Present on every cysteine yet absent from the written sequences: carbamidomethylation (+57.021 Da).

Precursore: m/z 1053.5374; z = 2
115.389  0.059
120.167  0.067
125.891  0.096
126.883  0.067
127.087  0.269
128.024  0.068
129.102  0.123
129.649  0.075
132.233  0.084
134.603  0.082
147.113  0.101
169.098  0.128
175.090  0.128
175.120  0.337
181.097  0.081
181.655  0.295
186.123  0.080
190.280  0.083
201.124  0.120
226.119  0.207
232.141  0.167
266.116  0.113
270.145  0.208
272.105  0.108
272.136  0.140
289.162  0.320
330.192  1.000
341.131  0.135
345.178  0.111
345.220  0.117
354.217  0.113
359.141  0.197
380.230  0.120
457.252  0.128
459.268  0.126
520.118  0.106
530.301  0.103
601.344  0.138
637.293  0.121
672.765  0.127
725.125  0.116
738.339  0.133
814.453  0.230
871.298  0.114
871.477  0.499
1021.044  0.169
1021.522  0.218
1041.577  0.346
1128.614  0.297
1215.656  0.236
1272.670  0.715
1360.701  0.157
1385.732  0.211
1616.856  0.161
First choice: AMSSLGSSLGSSGLGGGVAANLGR (prob. 99%)
Mass error: +3.2 ppm | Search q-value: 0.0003 | Organism: Mycobacterium tuberculosis | Measured neutral mass: 2105.060 Da
Fragment assignments:
y15	1272.670
y10	871.477
y12	1041.577
y1	175.120
y13	1128.614
y14	1215.656
y9	814.453
y16	1385.732
b4-H2O	359.141
y2	232.141
y19	1616.856
y6	601.344
a2	175.090
y4	459.268
internal SL	201.124
y3	345.220
internal SSLG	345.178
b3-H2O	272.105
y5	530.301

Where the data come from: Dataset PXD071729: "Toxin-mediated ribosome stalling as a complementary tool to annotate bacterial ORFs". Species sampled: Mycobacterium tuberculosis H37Rv. Digestion protease: trypsin. Instrument for these spectra: Orbitrap Eclipse.